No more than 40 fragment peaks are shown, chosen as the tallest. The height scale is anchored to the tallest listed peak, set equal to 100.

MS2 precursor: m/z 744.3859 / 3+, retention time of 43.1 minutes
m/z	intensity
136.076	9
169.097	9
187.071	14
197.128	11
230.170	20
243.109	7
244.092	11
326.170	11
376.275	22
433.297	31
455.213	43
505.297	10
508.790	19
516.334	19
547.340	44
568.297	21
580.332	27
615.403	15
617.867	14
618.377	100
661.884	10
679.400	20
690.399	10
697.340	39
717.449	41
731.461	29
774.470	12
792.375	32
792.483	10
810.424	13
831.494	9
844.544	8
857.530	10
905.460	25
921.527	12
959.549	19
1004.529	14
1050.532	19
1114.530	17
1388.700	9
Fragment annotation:
y10+ 1114.53
b6+ 792.38
b7+ 905.46
b8+ 1004.53
y10-CH4SO+ 1050.53
intact tag 230.17
Top hit: (tmt)-SMTDAGIVLPAVNPM(ox)DAQR
P(correct): 0.60
Observed mass: 2230.136 Da
Apparently also in the isolation window: (tmt)-GAFIVGGQGGEGELLANGK(tmt)/3 at m/z 744.75, with y1+ 376.28, y2+ 433.30, b3+ 505.30, y3+ 547.34, b4+ 618.38, b5+ 717.45, y5+ 731.46, b6+ 774.47, b7+ 831.49, y6+ 844.54, b8+ 959.55, b13+ 1388.70

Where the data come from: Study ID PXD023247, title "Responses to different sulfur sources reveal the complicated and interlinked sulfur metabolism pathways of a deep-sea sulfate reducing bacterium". Source species: Oceanidesulfovibrio marinus. Protein cleavage by trypsin. Which instrument and fragmentation? Q Exactive Plus and HCD.